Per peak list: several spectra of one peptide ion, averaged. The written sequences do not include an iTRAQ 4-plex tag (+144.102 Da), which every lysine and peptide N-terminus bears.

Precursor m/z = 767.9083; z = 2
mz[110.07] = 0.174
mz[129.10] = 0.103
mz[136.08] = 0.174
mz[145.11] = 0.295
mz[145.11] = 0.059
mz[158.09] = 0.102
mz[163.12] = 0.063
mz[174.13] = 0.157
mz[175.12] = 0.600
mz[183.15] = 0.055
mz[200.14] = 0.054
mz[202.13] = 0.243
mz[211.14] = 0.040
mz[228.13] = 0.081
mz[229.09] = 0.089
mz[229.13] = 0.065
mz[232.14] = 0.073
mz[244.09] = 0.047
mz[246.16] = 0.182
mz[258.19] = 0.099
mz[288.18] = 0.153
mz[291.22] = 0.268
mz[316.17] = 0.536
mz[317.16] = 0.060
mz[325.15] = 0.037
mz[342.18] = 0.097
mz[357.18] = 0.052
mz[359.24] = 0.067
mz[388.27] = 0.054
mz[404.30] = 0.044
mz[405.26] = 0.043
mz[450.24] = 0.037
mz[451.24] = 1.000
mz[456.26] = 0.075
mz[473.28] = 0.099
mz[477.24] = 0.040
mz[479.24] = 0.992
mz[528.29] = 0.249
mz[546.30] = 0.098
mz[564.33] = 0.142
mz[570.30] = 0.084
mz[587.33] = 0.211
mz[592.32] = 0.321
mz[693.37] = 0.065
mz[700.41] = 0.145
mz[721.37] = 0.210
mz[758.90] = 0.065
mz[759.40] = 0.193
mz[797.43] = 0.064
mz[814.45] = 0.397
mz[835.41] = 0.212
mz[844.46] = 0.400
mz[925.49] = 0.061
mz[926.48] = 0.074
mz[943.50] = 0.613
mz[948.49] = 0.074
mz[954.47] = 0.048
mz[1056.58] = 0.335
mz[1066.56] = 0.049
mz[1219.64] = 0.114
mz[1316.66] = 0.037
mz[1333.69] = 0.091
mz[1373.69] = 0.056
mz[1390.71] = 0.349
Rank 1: GNYIENINNIAR (very strong)
Mods: only the fixed ones; Chemical formula: C63[13C]3H107N20[15N]O21; Calculated mass: 1533.8021 Da; Explained intensity: 78%; Order not fixed by the main ion series: none
Marked peaks:
  175.12 y1
  246.16 y2
  359.24 y3
  473.28 y4
  587.33 y5
  700.41 y6
  814.45 y7
  943.50 y8
  1056.58 y9
  1219.64 y10
  1333.69 y11
  202.13 b1
  316.17 b2
  479.24 b3
  592.32 b4
  721.37 b5
  835.41 b6
  948.49 b7
  158.09 y1-NH3
  229.13 y2-NH3
  456.26 y4-NH3
  570.30 y5-NH3
  797.43 y7-NH3
  925.49 y8-H2O
  926.48 y8-NH3
  1316.66 y11-NH3
  174.13 a1
  288.18 a2
  451.24 a3
  564.33 a4
  693.37 a5
  758.90 precursor-H2O++
  759.40 precursor-NH3++
  200.14 NI-CO internal
  228.13 NI internal
  229.09 NN internal
  244.09 EN internal
  342.18 NIN internal
  357.18 IEN internal
  136.08 imm(Y)
  145.11 whole tag

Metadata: The specimen is from Plasmodium falciparum. Fragmentation = HCD.